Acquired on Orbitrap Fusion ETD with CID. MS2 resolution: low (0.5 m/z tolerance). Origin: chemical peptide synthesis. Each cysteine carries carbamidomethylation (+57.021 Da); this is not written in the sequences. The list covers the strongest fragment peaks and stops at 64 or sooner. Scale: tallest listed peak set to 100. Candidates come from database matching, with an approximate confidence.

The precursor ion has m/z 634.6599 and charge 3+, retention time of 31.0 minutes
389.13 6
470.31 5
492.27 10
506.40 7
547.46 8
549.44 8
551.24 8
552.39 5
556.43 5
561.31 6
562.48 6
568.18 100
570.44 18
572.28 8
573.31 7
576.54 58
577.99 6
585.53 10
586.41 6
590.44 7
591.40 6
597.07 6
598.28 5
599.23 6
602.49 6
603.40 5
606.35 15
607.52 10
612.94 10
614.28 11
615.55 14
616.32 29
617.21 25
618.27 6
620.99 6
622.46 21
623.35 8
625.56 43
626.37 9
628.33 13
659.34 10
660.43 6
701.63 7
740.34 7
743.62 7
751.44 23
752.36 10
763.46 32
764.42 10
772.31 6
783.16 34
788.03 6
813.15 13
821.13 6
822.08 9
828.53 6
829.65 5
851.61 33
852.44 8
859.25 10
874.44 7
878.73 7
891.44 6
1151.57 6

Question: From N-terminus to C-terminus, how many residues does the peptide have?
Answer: Residue count: 15.

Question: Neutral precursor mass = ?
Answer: 1900.958 Da, where the mass equals 3 times (m/z − 1.00728).

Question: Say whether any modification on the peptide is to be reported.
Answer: No modification to report.

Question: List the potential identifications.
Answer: SLHYIHPYQPNEYLK, probability 99%

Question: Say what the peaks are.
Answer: [(506.40, "b8++"), (568.18, "y13+++"), (570.44, "b9++"), (576.54, "y9++"), (614.28, "b5"), (701.63, "y11++"), (740.34, "b12++"), (751.44, "b6"), (752.36, "b6 isotope"), (763.46, "y6"), (764.42, "y6 isotope"), (783.16, "y12++"), (813.15, "b13-H2O++"), (822.08, "b13++"), (851.61, "y13++"), (891.44, "y7"), (1151.57, "y9")]

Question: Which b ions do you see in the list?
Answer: b5, b6, b8, b9, b12 and b13.

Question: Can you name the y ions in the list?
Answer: y6, y7, y9, y11, y12 and y13.

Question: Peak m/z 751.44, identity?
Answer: The peak at m/z 751.44 is the ion b6, which here means the first 6 residues (SLHYIH), charge 1+.

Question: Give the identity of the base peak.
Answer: m/z 568.18 is labelled y13+++, which refers to the last 13 residues (HYIHPYQPNEYLK), charge 3+.